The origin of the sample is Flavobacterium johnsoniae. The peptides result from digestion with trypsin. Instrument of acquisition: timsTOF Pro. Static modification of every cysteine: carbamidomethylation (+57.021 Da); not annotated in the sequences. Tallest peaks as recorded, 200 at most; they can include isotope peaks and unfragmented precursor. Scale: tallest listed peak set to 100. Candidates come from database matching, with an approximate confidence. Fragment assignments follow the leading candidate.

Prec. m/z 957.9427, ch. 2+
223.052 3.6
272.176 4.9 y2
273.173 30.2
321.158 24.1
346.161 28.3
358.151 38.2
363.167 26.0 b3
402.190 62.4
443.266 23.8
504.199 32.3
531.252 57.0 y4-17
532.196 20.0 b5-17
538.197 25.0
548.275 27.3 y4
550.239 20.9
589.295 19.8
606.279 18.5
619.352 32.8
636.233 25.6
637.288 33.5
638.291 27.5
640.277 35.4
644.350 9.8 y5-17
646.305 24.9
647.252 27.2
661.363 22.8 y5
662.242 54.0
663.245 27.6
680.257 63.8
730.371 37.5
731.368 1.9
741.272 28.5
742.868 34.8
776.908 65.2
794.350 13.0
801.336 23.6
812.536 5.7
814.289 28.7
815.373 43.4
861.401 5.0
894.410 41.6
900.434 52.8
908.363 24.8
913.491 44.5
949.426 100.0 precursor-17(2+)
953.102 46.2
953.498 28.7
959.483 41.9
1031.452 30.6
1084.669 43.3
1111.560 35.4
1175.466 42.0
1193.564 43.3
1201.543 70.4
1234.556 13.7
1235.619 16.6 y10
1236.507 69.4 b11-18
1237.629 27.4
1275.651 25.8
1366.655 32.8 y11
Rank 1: FNTGEMPDAQYLFEPR
Certainty: high
PTMs: none
Chemical formula: C86H123N21O27S
Monoisotopic mass: 1913.8618 Da
Share of listed intensity explained: 20%
Neutral mass: 1913.871 Da